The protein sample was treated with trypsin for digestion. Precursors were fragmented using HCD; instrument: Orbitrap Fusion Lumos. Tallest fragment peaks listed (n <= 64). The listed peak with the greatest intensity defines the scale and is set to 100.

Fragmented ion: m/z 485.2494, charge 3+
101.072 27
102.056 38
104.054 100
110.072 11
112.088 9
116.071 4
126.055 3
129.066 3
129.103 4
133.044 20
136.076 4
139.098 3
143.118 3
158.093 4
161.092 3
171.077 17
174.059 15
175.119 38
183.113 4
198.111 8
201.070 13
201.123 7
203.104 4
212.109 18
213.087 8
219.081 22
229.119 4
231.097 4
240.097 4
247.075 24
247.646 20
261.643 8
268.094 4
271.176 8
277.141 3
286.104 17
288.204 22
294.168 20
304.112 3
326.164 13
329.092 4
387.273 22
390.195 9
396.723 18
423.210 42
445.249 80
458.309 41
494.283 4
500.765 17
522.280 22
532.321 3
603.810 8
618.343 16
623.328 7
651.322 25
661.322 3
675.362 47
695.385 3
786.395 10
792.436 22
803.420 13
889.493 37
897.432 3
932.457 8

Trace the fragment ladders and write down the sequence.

Since the precursor at m/z 485.2494 has charge 3+, its neutral mass is 1452.726 Da.

y series (read from the C-terminus; start 19.018, water plus a proton):
y1 175.119: +156.101 = R
y2 288.204: +113.085 = L/I
y3 387.273: +99.069 = V
y4 458.309: +71.036 = A
y5 618.343: +160.034 = C(+57.02)
y6 675.362: +57.019 = G
y7 803.420: +128.058 = Q
y8 932.457: +129.037 = E
From the last y ion up to MH+: 521.28 = a stretch of undetermined residues

Reading the b ions from the N-terminus, with a proton (1.007) as the start:
b2 294.168: +293.161 = possibly H + R (order not shown)
b3 423.210: +129.042 = E
b4 522.280: +99.070 = V
b5 651.322: +129.042 = E

Reading, N- to C-terminus: [293.161 Da]EVEQGC(cam)AVLR (unresolved stretches are given as masses). Any L could be I.

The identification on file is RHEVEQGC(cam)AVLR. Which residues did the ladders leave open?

293.161: RH, 293.160 by calculation
Total: 1452.726 Da calculated, 1452.726 Da from the precursor.

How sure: confident, 99%
Identified fragments: y1 175.119, y2 288.204, y3 387.273, y4 458.309, y5 618.343, y6 675.362, y7 803.420, y8 932.457, b2 294.168, b3 423.210, b3^2+ 212.109, b4 522.280, b4^2+ 261.643, b5 651.322, b5^2+ 326.164, b6^2+ 390.195, y1-NH3 158.093, y2-NH3 271.176, y7-NH3 786.395, b2-NH3 277.141, b3-H2O^2+ 203.104, a4 494.283, a5 623.328, int. EV-CO 201.123, int. EV 229.119, imm. Q 101.072, imm. E 102.056, imm. H 110.072, imm. R-NH3 112.088, imm. C(cam) 133.044